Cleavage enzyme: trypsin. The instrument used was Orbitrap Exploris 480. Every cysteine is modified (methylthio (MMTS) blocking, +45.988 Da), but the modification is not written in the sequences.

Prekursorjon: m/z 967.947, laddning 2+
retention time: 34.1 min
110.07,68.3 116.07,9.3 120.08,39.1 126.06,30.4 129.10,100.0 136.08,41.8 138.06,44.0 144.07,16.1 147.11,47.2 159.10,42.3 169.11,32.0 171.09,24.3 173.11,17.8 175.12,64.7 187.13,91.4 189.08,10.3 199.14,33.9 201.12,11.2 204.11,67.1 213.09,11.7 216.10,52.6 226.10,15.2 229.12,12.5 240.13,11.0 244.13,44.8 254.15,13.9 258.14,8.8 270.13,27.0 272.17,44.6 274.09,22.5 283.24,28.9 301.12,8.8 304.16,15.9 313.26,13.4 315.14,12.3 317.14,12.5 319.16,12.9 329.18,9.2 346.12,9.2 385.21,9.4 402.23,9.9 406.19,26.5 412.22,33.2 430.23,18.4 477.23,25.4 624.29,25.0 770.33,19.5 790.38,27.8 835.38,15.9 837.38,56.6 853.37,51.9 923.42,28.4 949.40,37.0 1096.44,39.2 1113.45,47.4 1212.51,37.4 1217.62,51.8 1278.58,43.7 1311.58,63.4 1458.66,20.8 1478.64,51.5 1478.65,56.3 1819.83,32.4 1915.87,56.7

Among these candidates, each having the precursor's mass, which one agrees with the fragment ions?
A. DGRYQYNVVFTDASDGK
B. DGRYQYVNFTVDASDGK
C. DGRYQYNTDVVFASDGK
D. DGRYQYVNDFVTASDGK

Option C.

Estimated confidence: 0.98
Annotation:
- 129.10: y1-H2O
- 1311.58: b11
- 1113.45: b9
- 147.11: y1
- 136.08: Imm-Y
- 1096.44: b9-NH3
- 120.08: Imm-F
- 1212.51: b10
- 1819.83: y16
- 406.19: y4
- 477.23: y5
- 624.29: y6
- 1458.66: b12
- 319.16: y3